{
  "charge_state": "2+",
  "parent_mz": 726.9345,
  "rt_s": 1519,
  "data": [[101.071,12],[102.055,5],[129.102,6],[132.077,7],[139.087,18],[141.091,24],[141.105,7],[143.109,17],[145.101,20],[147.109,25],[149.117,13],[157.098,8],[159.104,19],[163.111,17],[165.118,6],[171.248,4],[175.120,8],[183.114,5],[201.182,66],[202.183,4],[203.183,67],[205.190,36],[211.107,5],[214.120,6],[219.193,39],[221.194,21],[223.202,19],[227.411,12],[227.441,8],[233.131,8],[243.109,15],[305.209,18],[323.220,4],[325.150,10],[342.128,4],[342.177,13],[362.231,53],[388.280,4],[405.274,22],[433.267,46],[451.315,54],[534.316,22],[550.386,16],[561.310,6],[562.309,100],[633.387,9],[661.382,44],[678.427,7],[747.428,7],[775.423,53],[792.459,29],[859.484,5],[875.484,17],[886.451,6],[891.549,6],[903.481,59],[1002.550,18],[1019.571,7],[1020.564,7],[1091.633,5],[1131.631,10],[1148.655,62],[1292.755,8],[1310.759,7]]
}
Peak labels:
ion	m/z
y_1	451.32
y_2	550.39
y_5	891.55
y_7	1091.63
b_1	362.23
b_2	433.27
b_3	562.31
b_4	661.38
b_5	775.42
b_6	903.48
b_7	1002.55
b_6-17	886.45
a_2	405.27
a_3	534.32
a_4	633.39
a_5	747.43
a_6	875.48
internal VNQ	342.18
imm(Q)	101.07
imm(E)	102.06
cleaved tag	305.21
Possible sequences:
1. (itraq8)-GAEVNQVK(itraq8)	almost certain, 99%
Formula: C49[13C]14H109N17[15N]2O19 | Share of listed intensity explained: 46% | Backbone bonds with an ion: 7 of 7 | Residues whose order the peaks leave open: none

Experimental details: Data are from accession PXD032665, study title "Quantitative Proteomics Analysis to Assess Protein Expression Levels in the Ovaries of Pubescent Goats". Derived from Capra hircus. Conditions of this sample: strain: Anhui white goat; material: ovary; itraq mix: prepubertal and pubertal ovaries. The proteins were cleaved with trypsin. Spectra were acquired on Q Exactive HF.